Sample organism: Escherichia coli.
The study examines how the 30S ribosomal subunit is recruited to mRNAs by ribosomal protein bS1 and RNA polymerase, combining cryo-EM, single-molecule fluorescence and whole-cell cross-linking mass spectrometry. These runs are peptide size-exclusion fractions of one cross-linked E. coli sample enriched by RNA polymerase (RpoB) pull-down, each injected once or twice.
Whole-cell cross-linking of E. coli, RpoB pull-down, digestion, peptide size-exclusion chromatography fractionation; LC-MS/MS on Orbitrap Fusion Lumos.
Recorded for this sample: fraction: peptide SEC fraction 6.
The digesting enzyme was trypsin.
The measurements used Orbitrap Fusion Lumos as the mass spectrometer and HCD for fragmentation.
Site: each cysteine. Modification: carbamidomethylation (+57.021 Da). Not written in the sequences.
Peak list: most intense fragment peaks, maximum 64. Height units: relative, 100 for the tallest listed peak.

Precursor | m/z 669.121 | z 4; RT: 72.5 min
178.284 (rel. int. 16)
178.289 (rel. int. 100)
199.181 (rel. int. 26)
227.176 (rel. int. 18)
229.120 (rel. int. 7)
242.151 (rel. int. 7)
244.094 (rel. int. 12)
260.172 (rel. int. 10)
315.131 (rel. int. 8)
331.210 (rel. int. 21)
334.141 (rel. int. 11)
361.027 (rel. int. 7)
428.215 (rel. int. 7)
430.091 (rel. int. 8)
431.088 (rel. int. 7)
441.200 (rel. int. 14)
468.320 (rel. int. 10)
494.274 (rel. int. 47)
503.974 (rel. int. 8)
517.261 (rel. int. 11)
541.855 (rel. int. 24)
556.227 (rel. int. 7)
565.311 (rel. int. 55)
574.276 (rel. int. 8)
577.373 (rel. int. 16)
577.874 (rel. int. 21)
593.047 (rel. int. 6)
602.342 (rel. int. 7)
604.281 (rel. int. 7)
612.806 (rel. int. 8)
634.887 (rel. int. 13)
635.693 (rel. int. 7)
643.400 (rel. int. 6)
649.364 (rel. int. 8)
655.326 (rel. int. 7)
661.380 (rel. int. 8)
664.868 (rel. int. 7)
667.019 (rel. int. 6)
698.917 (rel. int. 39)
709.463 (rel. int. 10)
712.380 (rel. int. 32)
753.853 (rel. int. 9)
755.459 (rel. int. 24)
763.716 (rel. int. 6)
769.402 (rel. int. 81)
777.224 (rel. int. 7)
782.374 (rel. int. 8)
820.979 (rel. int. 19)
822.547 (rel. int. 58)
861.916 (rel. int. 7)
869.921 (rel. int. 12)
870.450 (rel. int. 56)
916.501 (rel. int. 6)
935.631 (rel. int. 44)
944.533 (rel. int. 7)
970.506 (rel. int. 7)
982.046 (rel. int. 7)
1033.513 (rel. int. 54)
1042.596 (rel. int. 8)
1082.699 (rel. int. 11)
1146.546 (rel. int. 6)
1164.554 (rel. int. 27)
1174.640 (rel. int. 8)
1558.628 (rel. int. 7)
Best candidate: ILGLKPTVIFADQIMYTGFAYAAR(me) (prob. 85%)
Chemical formula: C127H197N29O32S
Calculated mass: 2672.4400 Da
Matched intensity: 69%
Bonds covered: 16 of 23
Taxon: Escherichia coli
Precursor neutral mass: 2672.455 Da
Order not fixed by the main ion series: G3-V8, A23-R24
Peak assignments: y7+ (769.402) | b8+ (822.547) | y8+ (870.450) | y5+ (565.311) | y9+ (1033.513) | y4+ (494.274) | b9+ (935.631) | b13++ (698.917) | y6+ (712.380) | y10+ (1164.554) | a2+ (199.181) | b10++ (541.855) | b14++ (755.459) | y3+ (331.210) | b11++ isotope (577.874) | b15++ (820.979) | b2+ (227.176) | b11++ (577.373) | b12++ (634.887) | y15++ (869.921) | internal DQ (244.094) | b10+ (1082.699) | internal FAD (334.141) | y9++ (517.261) | y2+ (260.172) | b9++ (468.320) | internal ADQ (315.131) | precursor-NH3++++ (664.868) | internal QI (242.151) | internal ADQI (428.215) | y10-H2O+ (1146.546)